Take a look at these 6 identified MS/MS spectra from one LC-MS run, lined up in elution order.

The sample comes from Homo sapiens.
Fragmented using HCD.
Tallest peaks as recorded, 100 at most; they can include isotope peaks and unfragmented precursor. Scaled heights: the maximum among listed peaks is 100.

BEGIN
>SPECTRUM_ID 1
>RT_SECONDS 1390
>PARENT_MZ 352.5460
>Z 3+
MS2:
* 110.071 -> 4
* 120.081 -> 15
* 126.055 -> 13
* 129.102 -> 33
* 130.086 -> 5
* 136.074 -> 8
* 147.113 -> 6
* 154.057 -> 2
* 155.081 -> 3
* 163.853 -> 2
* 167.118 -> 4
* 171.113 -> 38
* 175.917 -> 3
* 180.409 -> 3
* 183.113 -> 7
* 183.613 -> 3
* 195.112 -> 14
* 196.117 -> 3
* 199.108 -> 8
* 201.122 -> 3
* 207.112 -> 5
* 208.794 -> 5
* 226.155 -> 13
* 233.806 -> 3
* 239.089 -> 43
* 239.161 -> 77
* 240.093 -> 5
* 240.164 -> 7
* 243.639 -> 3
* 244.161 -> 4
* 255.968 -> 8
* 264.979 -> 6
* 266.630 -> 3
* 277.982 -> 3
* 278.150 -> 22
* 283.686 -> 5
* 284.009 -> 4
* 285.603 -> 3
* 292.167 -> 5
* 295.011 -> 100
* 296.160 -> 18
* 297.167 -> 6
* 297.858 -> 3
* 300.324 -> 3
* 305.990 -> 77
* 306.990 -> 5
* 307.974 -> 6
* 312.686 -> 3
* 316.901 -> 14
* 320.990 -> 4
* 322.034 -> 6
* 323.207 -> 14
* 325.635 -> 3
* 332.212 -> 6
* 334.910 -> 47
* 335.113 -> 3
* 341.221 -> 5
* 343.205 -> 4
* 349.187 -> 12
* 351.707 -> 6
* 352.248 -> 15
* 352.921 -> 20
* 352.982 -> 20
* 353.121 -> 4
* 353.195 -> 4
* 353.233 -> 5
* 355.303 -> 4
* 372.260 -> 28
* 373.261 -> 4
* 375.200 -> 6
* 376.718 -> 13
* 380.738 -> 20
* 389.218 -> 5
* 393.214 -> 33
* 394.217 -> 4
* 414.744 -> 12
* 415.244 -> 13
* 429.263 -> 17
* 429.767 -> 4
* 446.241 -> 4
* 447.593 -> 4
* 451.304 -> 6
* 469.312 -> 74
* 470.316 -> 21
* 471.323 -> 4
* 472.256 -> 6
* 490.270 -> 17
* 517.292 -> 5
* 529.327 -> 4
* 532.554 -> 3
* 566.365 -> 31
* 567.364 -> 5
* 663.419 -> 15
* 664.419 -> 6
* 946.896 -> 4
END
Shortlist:
#1 TPPPPPPPKK (prob. 99%)
PTMs: none
Theoretical neutral mass: 1054.6175 Da
Error: -1.3 ppm
Bonds covered: 7 of 9
Source protein: Stress-induced-phosphoprotein 1 (STIP1, P31948)
Organism: Homo sapiens
Labelled peaks: 147.113 is y1 +K | 372.260 is y3 +PK | 469.312 is y4 +P | 566.365 is y5 +P | 283.686 is y5(2+) | 663.419 is y6 +P | 332.212 is y6(2+) | 380.738 is y7(2+) +P | 429.263 is y8(2+) +P | 199.108 is b2 +TP | 296.160 is b3 +P | 393.214 is b4 +P | 490.270 is b5 +P | 129.102 is y1-H2O | 130.086 is y1-NH3 | 451.304 is y4-H2O | 278.150 is b3-H2O | 375.200 is b4-H2O | 472.256 is b5-H2O | 171.113 is a2 | 292.167 is internal PPP | 323.207 is internal PPK | 389.218 is internal PPPP | 373.261 is y3 13C | 394.217 is b4 13C | 429.767 is y8(2+) 13C | 470.316 is y4 13C | 471.323 is y4 13C2 | 567.364 is y5 13C | 664.419 is y6 13C

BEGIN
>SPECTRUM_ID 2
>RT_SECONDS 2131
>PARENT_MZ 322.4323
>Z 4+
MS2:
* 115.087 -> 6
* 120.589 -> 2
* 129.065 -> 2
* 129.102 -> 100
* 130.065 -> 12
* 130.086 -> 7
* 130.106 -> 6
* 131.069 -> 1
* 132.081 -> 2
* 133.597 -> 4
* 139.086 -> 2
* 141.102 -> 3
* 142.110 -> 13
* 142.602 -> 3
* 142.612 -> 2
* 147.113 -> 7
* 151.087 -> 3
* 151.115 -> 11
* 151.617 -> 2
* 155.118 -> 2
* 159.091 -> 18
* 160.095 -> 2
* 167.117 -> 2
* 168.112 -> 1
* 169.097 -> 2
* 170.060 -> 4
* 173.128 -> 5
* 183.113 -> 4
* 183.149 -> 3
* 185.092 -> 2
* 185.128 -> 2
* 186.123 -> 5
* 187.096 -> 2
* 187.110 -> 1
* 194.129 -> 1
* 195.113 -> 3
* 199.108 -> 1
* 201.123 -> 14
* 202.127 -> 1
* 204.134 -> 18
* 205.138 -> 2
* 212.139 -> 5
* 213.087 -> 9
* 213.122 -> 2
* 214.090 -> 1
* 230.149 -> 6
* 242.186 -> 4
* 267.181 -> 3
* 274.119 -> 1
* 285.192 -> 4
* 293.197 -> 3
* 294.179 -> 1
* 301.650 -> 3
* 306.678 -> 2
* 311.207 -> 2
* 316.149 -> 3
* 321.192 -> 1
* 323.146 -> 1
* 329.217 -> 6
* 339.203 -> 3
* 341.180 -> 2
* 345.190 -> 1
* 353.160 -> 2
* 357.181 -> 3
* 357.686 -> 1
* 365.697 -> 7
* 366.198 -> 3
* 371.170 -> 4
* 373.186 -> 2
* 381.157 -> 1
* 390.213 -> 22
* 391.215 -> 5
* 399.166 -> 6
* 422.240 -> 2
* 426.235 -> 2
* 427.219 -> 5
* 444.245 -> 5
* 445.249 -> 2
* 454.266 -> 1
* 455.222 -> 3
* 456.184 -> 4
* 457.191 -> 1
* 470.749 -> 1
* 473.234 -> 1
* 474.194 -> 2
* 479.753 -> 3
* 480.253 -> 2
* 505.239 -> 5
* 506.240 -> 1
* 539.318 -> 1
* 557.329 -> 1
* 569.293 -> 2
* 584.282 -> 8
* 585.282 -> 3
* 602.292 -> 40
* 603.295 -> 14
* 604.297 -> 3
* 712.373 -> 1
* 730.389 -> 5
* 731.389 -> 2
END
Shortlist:
#1 KTVDLKPDWGK (prob. 99%)
PTMs: none
Theoretical neutral mass: 1285.7030 Da
Error: -2.3 ppm
Bonds covered: 9 of 10
Source protein: Stress-induced-phosphoprotein 1 (STIP1, P31948)
Organism: Homo sapiens
Labelled peaks: 147.113 is y1 +K | 204.134 is y2 +G | 390.213 is y3 +W | 505.239 is y4 +D | 602.292 is y5 +P | 301.650 is y5(2+) | 730.389 is y6 +K | 365.697 is y6(2+) | 422.240 is y7(2+) +L | 479.753 is y8(2+) +D | 230.149 is b2 +KT | 329.217 is b3 +V | 444.245 is b4 +D | 557.329 is b5 +L | 129.102 is y1-H2O | 130.086 is y1-NH3 | 186.123 is y2-H2O | 187.110 is y2-NH3 | 373.186 is y3-NH3 | 187.096 is y3-NH3(2+) | 584.282 is y5-H2O | 712.373 is y6-H2O | 357.181 is y6-NH3(2+) | 470.749 is y8-H2O(2+) | 212.139 is b2-H2O | 213.122 is b2-NH3 | 311.207 is b3-H2O | 426.235 is b4-H2O | 427.219 is b4-NH3 | 539.318 is b5-H2O | 173.128 is internal TV-CO | 183.113 is internal TV-H2O | 185.092 is internal PD-CO | 201.123 is internal TV | 213.087 is internal PD | 242.186 is internal LK | 316.149 is internal TVD | 341.180 is internal KPD | 399.166 is internal PDW | 454.266 is internal DLKP | 456.184 is internal PDWG | 159.091 is W immonium | 130.106 is y1-H2O 13C | 160.095 is W immonium 13C | 202.127 is internal TV 13C | 205.138 is y2 13C | 214.090 is internal PD 13C | 357.686 is y6-NH3(2+) 13C | 366.198 is y6(2+) 13C | 391.215 is y3 13C | 445.249 is b4 13C | 457.191 is internal PDWG 13C | 480.253 is y8(2+) 13C | 506.240 is y4 13C | 585.282 is y5-H2O 13C | 603.295 is y5 13C | 604.297 is y5 13C2 | 731.389 is y6 13C

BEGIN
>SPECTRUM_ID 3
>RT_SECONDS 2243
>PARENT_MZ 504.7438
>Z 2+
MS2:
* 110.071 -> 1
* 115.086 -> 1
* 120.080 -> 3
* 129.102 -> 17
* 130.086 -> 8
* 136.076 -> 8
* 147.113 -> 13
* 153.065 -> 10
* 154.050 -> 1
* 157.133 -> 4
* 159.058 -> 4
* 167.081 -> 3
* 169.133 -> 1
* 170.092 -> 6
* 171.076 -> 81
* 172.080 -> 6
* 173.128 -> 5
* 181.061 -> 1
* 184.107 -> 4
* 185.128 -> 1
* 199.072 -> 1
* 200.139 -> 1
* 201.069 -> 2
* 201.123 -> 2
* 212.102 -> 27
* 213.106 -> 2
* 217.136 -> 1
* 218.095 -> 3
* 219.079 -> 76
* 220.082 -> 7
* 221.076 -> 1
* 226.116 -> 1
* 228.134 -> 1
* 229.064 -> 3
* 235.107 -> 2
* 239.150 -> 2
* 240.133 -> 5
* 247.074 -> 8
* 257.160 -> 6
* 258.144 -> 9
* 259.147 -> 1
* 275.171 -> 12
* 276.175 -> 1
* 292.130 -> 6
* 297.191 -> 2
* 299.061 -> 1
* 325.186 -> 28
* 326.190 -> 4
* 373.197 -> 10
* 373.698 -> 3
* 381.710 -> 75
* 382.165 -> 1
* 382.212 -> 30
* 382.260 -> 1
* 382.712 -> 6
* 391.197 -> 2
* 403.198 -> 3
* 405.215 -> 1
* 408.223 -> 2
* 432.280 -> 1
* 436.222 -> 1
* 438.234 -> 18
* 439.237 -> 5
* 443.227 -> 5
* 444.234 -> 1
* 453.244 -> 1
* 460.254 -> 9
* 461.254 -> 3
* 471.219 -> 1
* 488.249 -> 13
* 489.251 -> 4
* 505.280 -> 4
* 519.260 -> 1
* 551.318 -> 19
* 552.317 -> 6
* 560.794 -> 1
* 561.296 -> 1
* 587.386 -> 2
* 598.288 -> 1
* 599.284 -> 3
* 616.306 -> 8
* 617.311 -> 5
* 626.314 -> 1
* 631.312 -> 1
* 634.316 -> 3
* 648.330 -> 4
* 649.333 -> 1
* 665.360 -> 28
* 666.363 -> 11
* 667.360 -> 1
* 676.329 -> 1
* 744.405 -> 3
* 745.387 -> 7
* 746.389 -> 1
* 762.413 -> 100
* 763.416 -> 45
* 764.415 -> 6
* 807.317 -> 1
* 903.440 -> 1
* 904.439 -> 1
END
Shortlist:
#1 N[Deamidated]MPNLYQK (prob. 99%)
PTMs: deamidation on N1
Theoretical neutral mass: 1007.4746 Da
Error: -1.6 ppm
Bonds covered: 6 of 7
Source protein: Stress-induced-phosphoprotein 1 (STIP1, P31948)
Organism: Homo sapiens
Labelled peaks: 147.113 is y1 +K | 275.171 is y2 +Q | 438.234 is y3 +Y | 551.318 is y4 +L | 665.360 is y5 +N | 762.413 is y6 +P | 381.710 is y6(2+) | 247.074 is b2 +N[Deamidated]M | 129.102 is y1-H2O | 130.086 is y1-NH3 | 257.160 is y2-H2O | 258.144 is y2-NH3 | 648.330 is y5-NH3 | 745.387 is y6-NH3 | 373.197 is y6-NH3(2+) | 229.064 is b2-H2O | 219.079 is a2 | 184.107 is internal PN-CO | 200.139 is internal NL-CO | 212.102 is internal PN | 228.134 is internal NL | 292.130 is internal YQ | 325.186 is internal PNL | 391.197 is internal NLY | 405.215 is internal LYQ | 488.249 is internal PNLY | 616.306 is internal PNLYQ | 136.076 is Y immonium | 213.106 is internal PN 13C | 220.082 is a2 13C | 259.147 is y2-NH3 13C | 276.175 is y2 13C | 326.190 is internal PNL 13C | 373.698 is y6-NH3(2+) 13C | 382.212 is y6(2+) 13C | 382.712 is y6(2+) 13C2 | 439.237 is y3 13C | 489.251 is internal PNLY 13C | 552.317 is y4 13C | 617.311 is internal PNLYQ 13C | 649.333 is y5-NH3 13C | 666.363 is y5 13C | 746.389 is y6-NH3 13C | 763.416 is y6 13C | 764.415 is y6 13C2

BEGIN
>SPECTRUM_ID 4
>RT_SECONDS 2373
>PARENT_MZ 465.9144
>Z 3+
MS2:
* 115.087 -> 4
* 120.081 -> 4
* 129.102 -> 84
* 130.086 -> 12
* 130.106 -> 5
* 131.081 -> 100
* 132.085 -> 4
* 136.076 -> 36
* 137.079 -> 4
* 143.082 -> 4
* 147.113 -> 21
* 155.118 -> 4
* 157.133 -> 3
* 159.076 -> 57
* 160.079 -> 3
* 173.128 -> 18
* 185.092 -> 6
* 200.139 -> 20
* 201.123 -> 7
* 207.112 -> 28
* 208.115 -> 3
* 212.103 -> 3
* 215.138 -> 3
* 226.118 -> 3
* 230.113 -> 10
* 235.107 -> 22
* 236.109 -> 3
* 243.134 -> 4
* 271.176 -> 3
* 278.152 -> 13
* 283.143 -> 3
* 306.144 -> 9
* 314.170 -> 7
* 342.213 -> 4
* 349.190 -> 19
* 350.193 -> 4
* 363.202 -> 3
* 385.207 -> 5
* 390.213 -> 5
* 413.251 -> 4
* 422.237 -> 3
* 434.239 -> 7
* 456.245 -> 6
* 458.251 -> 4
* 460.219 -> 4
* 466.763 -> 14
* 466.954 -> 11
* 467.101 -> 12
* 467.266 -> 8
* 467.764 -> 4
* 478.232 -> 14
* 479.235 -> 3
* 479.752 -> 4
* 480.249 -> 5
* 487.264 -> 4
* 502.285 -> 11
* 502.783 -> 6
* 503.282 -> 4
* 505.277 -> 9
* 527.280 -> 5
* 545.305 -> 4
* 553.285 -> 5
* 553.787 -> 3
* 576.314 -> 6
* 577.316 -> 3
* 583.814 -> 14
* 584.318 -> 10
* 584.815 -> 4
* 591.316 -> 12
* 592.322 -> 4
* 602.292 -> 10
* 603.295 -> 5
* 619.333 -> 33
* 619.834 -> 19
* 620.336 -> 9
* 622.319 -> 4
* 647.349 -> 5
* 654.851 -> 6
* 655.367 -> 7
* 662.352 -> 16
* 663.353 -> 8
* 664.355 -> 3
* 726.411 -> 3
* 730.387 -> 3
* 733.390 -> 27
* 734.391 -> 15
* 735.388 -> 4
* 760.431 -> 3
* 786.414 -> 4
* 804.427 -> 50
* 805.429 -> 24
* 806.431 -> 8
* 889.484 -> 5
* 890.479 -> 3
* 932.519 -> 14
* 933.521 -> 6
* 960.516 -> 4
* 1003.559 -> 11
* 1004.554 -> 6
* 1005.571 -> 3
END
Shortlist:
#1 [Carbamyl]-YTRKAAALEAMK (prob. 90%)
PTMs: carbamylation on the N-terminus
Theoretical neutral mass: 1394.7340 Da
Error: -9.0 ppm
Bonds covered: 9 of 11
Source protein: Stress-induced-phosphoprotein 1 (STIP1, P31948)
Organism: Homo sapiens
Labelled peaks: 147.113 is y1 +K | 278.152 is y2 +M | 349.190 is y3 +A | 478.232 is y4 +E | 591.316 is y5 +L | 662.352 is y6 +A | 733.390 is y7 +A | 804.427 is y8 +A | 932.519 is y9 +K | 129.102 is y1-H2O | 130.086 is y1-NH3 | 460.219 is y4-H2O | 786.414 is y8-H2O | 458.251 is y9-NH3(2+) | 271.176 is internal KAA | 314.170 is internal ALE | 342.213 is internal KAAA | 385.207 is internal AALE | 136.076 is Y immonium | 130.106 is y1-H2O 13C | 137.079 is Y immonium 13C | 350.193 is y3 13C | 479.235 is y4 13C | 592.322 is y5 13C | 663.353 is y6 13C | 664.355 is y6 13C2 | 734.391 is y7 13C | 735.388 is y7 13C2 | 805.429 is y8 13C | 806.431 is y8 13C2 | 933.521 is y9 13C

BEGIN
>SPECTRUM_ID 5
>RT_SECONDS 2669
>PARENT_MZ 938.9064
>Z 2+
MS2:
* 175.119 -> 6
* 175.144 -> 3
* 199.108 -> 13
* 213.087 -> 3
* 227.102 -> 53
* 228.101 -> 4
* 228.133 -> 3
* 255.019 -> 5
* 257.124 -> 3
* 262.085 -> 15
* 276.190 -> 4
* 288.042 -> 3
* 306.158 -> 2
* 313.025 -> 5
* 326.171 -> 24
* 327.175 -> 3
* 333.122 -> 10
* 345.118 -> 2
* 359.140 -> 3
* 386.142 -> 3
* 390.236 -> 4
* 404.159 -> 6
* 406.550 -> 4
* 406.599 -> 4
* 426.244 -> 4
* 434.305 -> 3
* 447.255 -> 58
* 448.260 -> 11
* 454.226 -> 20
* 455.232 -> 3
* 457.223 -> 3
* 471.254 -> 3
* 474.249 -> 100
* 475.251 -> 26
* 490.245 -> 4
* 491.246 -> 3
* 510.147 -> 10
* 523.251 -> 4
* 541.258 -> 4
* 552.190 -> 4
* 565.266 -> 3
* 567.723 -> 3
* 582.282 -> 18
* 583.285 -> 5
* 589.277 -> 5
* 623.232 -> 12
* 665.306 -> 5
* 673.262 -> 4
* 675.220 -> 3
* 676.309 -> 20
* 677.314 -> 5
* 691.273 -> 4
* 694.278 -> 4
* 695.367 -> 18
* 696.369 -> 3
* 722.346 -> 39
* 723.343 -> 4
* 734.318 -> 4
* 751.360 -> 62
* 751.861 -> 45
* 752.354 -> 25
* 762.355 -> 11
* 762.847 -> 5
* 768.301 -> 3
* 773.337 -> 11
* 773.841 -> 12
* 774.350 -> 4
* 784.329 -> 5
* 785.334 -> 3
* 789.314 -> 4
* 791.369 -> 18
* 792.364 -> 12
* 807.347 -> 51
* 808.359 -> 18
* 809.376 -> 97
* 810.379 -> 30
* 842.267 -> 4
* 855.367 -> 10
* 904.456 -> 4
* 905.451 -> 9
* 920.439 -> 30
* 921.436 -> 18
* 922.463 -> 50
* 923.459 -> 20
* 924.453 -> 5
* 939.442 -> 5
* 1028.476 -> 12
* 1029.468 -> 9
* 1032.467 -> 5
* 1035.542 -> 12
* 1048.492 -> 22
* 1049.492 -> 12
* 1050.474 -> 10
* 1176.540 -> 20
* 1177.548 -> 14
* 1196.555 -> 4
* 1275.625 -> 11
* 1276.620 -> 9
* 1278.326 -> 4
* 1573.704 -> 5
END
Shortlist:
#1 [Acetyl]-M[Oxidation]ADPEVQQIMSDPAMR (prob. 90%)
PTMs: acetylation on the N-terminus and oxidation on M1
Theoretical neutral mass: 1875.8165 Da
Error: -9.7 ppm
Bonds covered: 11 of 15
Source protein: Stress-induced-phosphoprotein 1 (STIP1, P31948)
Organism: Homo sapiens
Labelled peaks: 175.119 is y1 +R | 306.158 is y2 +M | 474.249 is y4 +PA | 589.277 is y5 +D | 676.309 is y6 +S | 807.347 is y7 +M | 920.439 is y8 +I | 1048.492 is y9 +Q | 1176.540 is y10 +Q | 1275.625 is y11 +V | 751.360 is y13(2+) +PE | 457.223 is y4-NH3 | 326.171 is internal PEV | 454.226 is internal PEVQ | 695.367 is internal PEVQQI | 327.175 is internal PEV 13C | 455.232 is internal PEVQ 13C | 475.251 is y4 13C | 677.314 is y6 13C | 696.369 is internal PEVQQI 13C | 751.861 is y13(2+) 13C | 921.436 is y8 13C | 1049.492 is y9 13C | 1177.548 is y10 13C | 1276.620 is y11 13C

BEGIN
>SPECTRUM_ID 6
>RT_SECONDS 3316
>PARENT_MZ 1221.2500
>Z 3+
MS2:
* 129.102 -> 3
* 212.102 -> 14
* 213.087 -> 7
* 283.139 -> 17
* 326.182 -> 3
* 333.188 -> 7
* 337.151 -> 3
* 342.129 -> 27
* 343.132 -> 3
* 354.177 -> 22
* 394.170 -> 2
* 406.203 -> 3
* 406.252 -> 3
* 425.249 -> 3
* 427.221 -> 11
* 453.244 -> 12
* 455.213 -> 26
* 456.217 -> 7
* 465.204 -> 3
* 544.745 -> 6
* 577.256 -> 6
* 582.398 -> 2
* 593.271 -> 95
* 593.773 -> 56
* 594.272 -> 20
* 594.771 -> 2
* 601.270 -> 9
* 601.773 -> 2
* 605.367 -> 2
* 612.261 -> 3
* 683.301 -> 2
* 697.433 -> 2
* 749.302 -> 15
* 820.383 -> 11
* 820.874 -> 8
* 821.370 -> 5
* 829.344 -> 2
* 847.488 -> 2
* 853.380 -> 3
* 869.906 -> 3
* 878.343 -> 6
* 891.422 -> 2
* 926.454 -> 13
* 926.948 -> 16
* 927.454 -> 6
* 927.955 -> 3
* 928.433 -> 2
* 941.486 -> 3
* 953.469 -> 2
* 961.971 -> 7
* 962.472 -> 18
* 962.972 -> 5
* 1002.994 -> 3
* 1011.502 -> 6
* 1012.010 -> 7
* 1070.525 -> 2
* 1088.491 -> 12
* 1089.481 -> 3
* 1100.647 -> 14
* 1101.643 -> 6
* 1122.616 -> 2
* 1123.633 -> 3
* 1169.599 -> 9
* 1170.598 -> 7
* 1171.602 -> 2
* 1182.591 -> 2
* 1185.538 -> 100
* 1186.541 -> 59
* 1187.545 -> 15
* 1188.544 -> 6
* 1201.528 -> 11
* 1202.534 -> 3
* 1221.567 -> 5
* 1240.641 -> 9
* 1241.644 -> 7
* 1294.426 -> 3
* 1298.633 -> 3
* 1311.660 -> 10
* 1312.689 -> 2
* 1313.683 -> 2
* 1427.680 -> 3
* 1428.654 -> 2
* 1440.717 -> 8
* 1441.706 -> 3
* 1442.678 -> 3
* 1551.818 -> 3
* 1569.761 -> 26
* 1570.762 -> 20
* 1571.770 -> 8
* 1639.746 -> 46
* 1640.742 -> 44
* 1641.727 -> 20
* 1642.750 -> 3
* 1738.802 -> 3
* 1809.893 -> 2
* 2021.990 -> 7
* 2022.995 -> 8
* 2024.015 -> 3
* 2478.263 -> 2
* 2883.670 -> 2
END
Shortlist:
#1 KLGLGIDEDEVAAEEPNAAVPDEIPPLEGDEDASR via the M+1 peak (prob. 90%)
PTMs: none
Theoretical neutral mass: 3659.7326 Da
Bonds covered: 20 of 34
Source protein: Heat shock protein HSP 90-beta (HSP90AB1, P08238)
Organism: Homo sapiens
Labelled peaks: 333.188 is y3 +ASR | 577.256 is y5 +ED | 749.302 is y7 +GD | 878.343 is y8 +E | 1088.491 is y10 +PL | 544.745 is y10(2+) | 1185.538 is y11 +P | 593.271 is y11(2+) | 1298.633 is y12 +I | 1427.680 is y13 +E | 1639.746 is y15 +PD | 820.383 is y15(2+) | 1738.802 is y16 +V | 869.906 is y16(2+) | 582.398 is b6 | 697.433 is b7 +D | 941.486 is b9 +ED | 1070.525 is b10 +E | 1169.599 is b11 +V | 1240.641 is b12 +A | 1311.660 is b13 +A | 1440.717 is b14 +E | 1569.761 is b15 +E | 926.454 is b18(2+) +PNA | 961.971 is b19(2+) +A | 2021.990 is b20 +V | 1011.502 is b20(2+) | 953.469 is b19-NH3(2+) | 1002.994 is b20-NH3(2+) | 212.102 is internal PN | 213.087 is internal PD | 283.139 is internal PNA | 342.129 is internal PDE | 354.177 is internal PNAA | 453.244 is internal PNAAV | 455.213 is internal PDEI | 343.132 is internal PDE 13C | 456.217 is internal PDEI 13C | 593.773 is y11(2+) 13C | 594.272 is y11(2+) 13C2 | 594.771 is y11(2+) 13C3 | 926.948 is b18(2+) 13C | 927.454 is b18(2+) 13C2 | 927.955 is b18(2+) 13C3 | 962.472 is b19(2+) 13C | 962.972 is b19(2+) 13C2 | 1012.010 is b20(2+) 13C | 1170.598 is b11 13C | 1171.602 is b11 13C2 | 1186.541 is y11 13C | 1187.545 is y11 13C2 | 1188.544 is y11 13C3 | 1241.644 is b12 13C | 1570.762 is b15 13C | 1571.770 is b15 13C2 | 1640.742 is y15 13C | 2022.995 is b20 13C | 2024.015 is b20 13C2